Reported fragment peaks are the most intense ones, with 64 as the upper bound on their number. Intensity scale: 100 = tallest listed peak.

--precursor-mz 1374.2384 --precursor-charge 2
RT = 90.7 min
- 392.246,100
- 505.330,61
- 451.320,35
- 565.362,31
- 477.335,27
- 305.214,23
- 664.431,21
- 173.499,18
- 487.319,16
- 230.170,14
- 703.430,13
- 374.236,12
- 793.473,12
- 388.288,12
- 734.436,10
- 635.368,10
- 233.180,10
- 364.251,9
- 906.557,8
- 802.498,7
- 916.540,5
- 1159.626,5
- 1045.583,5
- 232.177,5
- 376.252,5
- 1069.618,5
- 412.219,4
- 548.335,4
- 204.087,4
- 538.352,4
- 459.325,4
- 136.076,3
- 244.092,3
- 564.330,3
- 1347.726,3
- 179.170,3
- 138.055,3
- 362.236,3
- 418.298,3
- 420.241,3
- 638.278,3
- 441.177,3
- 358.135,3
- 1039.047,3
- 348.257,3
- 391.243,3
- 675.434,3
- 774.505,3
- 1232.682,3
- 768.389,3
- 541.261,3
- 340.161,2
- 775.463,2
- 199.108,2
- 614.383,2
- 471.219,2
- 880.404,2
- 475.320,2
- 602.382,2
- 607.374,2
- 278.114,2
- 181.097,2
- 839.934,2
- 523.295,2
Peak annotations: y1 +K[TMTpro] = 451.32; y2 +N = 565.36; y3 +V = 664.43; y4 +E = 793.47; y5 +L = 906.56; y6 +Y = 1069.62; y7 +Y = 1232.68; b1 +[TMTpro]-S = 392.25; b2 +I = 505.33; b3 +P = 602.38; b4 +T = 703.43; b5 +V = 802.50; b6 +N = 916.54; b7 +E = 1045.58; b8 +N = 1159.63; y2-NH3 = 548.34; y4-H2O = 775.46; b2-H2O = 487.32; a1 = 364.25; a2 = 477.34; a4 = 675.43; a5 = 774.51; internal PT-H2O = 181.10; internal PT = 199.11; internal NE = 244.09; internal NY = 278.11; internal NEN = 358.14; internal PTVN = 412.22; internal NYY = 441.18; internal NENL = 471.22; internal PTVNE = 541.26; immonium Y = 136.08; intact tag = 305.21
Best hit: [TMTpro]-SIPTVNENLENYYLEVNK[TMTpro]
Reliability: 0.99
Modified residues: a TMTpro tag on the N-terminus and a TMTpro tag on K18 | Elemental formula: C111[13C]14H197N25[15N]4O39 | Theoretical neutral mass: 2746.4675 Da | Error: -1.9 ppm | Matched intensity: 73% | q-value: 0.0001 | Source protein: Lumican (Lum, P51886) | Precursor neutral mass: 2746.462 Da | Order taken from the database: L9-N11

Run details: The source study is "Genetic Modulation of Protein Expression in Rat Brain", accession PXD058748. Sample: Rattus norvegicus. Recorded for this sample: material: whole brain. Proteins were cut into peptides with trypsin. Instrument used: Orbitrap Fusion. Fragmentation used: HCD.